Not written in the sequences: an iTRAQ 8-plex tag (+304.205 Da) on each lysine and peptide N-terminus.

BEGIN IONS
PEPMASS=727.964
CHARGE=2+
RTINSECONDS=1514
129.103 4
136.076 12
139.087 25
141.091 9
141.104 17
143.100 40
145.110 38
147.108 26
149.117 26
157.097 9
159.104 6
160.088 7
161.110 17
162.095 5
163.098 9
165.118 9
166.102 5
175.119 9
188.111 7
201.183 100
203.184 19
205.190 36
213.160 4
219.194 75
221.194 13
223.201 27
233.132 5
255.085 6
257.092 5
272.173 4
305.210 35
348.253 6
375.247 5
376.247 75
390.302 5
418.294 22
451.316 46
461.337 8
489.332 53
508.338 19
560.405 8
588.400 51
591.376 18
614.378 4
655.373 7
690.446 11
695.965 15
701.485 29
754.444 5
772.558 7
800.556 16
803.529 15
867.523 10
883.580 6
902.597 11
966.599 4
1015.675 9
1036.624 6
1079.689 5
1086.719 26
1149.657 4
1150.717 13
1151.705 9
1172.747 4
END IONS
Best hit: VALLVM(ox)GK
Est. probability: 0.75
Competing matches: AVLLVM(ox)GK [0.25]
Two adjacent residues could be the other way round.
Neutral mass: 1453.913 Da
What each peak is, taking the likeliest candidate:
y1 +K 451.316
y2 +G 508.338
y3 +M(ox) 655.373
y4 +V 754.444
y5 +L 867.523
b3 +VAL 588.400
b4 +L 701.485
b5 +V 800.556
y3-CH4SO 591.376
y4-CH4SO 690.446
y5-CH4SO 803.529
a3 560.405
a5 772.558
parent-CH4SO(2+) 695.965
intact tag 305.210

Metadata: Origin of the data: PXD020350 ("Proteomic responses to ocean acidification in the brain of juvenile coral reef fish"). Species sampled: Acanthochromis polyacanthus. Whole brain proteins from AllPrep flow-through, acetone precipitated, urea lysis, trypsin digestion, Sep-Pak desalting, iTRAQ 8-plex labelling of pooled samples, SCX fractionation into 15 fractions, nanoLC-MS/MS on Q Exactive HF, positive mode, top-10 HCD, three technical replicates. Sample conditions: material: whole brain; time: juvenile, 5 weeks old; extract: protein, tryptic peptides, SCX fractionated; mixed channels: control and elevated CO2 (short-term, long-term, inter-generational) for sensitive and tolerant parental phenotypes. Protease used: trypsin. Acquisition instrument: Q Exactive HF.